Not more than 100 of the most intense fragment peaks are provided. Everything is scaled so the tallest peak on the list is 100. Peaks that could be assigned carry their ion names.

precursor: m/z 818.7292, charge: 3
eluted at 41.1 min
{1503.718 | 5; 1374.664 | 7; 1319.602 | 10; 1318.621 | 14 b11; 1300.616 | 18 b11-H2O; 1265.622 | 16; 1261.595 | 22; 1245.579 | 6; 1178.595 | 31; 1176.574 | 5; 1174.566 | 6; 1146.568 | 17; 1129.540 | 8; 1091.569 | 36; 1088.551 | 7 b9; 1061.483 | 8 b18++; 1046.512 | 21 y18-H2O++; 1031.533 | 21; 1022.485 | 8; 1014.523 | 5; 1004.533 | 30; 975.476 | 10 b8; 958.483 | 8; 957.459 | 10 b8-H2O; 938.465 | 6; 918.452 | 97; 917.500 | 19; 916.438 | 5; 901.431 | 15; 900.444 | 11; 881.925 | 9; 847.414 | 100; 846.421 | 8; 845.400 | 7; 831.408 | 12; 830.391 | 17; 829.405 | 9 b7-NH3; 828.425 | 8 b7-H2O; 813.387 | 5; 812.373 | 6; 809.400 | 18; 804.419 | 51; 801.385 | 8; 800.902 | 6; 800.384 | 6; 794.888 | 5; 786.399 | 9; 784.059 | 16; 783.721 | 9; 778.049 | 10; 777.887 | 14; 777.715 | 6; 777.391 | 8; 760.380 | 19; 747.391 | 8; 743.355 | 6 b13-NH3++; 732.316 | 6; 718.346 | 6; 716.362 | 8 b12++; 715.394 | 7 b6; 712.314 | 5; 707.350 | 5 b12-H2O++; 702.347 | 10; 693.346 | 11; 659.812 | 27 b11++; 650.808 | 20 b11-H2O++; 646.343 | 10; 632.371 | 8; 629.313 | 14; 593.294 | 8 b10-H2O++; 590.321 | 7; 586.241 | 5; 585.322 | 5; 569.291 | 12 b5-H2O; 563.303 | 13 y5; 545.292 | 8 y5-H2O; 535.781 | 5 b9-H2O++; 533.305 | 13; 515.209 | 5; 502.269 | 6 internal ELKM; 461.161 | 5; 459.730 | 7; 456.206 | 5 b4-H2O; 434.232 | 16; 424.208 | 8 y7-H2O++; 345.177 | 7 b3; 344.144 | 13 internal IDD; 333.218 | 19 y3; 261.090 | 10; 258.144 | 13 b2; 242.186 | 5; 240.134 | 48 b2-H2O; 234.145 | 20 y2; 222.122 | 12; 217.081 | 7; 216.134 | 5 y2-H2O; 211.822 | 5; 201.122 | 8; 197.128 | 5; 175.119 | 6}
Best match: EKSELKMEIDDLASNM[+57.0215]ETVSK
Est. probability: 70%
Other contenders: none found
Precursor neutral mass: 2453.166 Da

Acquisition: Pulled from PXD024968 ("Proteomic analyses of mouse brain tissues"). Sample: Mus musculus. For digestion, trypsin was used. The measurements used Q Exactive HF as the mass spectrometer and HCD for fragmentation.